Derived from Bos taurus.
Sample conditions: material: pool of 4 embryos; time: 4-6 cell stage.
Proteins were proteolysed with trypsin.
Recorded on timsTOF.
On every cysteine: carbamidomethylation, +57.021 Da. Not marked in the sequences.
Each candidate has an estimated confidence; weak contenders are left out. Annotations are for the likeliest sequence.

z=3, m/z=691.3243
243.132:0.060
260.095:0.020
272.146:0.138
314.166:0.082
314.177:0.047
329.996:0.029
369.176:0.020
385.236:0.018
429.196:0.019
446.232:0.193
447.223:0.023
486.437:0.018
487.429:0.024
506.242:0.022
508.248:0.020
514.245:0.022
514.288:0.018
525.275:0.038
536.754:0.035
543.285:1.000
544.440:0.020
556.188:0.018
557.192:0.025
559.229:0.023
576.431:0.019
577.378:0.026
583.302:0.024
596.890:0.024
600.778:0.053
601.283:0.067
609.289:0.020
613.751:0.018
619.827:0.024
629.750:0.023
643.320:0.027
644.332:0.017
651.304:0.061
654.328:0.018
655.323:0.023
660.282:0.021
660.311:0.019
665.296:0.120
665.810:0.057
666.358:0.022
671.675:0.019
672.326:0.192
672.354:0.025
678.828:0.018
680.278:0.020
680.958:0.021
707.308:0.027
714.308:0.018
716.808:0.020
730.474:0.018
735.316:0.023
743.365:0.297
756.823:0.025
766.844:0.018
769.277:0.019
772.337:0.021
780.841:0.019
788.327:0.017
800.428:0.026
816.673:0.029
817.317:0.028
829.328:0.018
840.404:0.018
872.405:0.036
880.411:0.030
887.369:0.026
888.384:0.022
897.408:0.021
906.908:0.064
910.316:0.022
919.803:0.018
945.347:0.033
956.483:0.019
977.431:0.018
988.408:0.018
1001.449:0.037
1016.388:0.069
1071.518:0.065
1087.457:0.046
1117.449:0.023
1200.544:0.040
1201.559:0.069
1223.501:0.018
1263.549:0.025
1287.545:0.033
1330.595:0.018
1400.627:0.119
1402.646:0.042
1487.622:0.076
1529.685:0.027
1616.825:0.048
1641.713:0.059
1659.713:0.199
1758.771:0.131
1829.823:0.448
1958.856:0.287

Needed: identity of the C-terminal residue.
Arginine (R).

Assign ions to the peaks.
243.132 = b2+; 272.146 = y5++; 314.166 = b3+; 369.176 = int PPSS; 446.232 = y4+; 514.288 = b5+; 525.275 = y5-H2O+; 543.285 = y5+; 600.778 = b11++; 601.283 = b11++ isotope; 665.296 = b12++; 672.326 = y6+; 735.316 = y13-H2O++; 743.365 = y7+; 872.405 = y8+; 906.908 = y17-NH3++; 956.483 = b9+; 1001.449 = y9+; 1071.518 = b10+; 1200.544 = b11+; 1263.549 = y11+; 1400.627 = b13+; 1487.622 = y13+; 1529.685 = b14+; 1641.713 = y15-H2O+; 1659.713 = y15+; 1758.771 = y16+; 1829.823 = y17+; 1958.856 = y18+

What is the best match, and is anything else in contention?
1) LEAVTAHSFDEEAEPPSSR (99%)

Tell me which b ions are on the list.
b2, b3, b5, b9, b10, b11, b12, b13 and b14.

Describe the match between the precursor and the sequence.
Theory gives m/z 691.3238; the error is then +0.8 ppm.

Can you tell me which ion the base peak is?
The m/z 543.285 peak is y5+, meaning the last 5 residues (PPSSR), charge 1+.